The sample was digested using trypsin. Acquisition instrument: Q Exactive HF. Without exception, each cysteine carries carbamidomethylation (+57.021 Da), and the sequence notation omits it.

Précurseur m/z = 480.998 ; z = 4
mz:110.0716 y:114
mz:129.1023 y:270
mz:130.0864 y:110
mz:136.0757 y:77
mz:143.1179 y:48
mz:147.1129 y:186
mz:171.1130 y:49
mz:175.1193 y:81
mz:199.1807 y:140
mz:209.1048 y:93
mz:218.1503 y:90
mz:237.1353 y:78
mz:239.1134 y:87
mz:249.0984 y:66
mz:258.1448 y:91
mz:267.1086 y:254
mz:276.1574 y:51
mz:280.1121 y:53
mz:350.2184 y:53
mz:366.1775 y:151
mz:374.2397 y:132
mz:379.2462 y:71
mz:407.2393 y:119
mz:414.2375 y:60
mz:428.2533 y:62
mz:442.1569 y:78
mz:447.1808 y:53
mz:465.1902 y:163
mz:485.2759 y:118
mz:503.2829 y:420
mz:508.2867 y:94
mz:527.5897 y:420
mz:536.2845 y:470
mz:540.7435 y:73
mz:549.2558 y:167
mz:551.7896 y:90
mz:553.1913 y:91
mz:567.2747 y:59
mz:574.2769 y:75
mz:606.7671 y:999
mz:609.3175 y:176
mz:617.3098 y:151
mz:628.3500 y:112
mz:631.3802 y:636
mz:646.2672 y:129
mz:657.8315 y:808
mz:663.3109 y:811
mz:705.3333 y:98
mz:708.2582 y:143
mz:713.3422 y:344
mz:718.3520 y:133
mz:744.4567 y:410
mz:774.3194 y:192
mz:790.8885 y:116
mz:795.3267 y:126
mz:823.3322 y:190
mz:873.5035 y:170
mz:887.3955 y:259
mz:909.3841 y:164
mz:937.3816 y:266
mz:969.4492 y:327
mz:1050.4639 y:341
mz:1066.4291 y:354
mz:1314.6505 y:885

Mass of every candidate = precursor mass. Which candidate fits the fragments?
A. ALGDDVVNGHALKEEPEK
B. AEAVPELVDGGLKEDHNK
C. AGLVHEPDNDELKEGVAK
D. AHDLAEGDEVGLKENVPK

C, namely AGLVHEPDNDELKEGVAK. Matches among the b and y ions: 3 for A, 2 for B, 13 for C and 3 for D.

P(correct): 99%
Fragment matches:
* 110.07 = immonium H
* 129.10 = y1-H2O+
* 130.09 = y1-NH3+
* 147.11 = y1+
* 218.15 = y2+
* 350.22 = int LVH
* 366.18 = int VHE
* 374.24 = y4+
* 407.24 = int GLVH
* 414.24 = int KEGV
* 428.25 = y8-H2O++
* 442.16 = int PDND
* 485.28 = y5-H2O+
* 503.28 = y5+
* 527.59 = y14+++
* 551.79 = y10++
* 617.31 = y17+++
* 631.38 = y6+
* 657.83 = y12++
* 713.34 = y13-H2O++
* 744.46 = y7+
* 790.89 = y14++
* 873.50 = y8+
* 1314.65 = y12+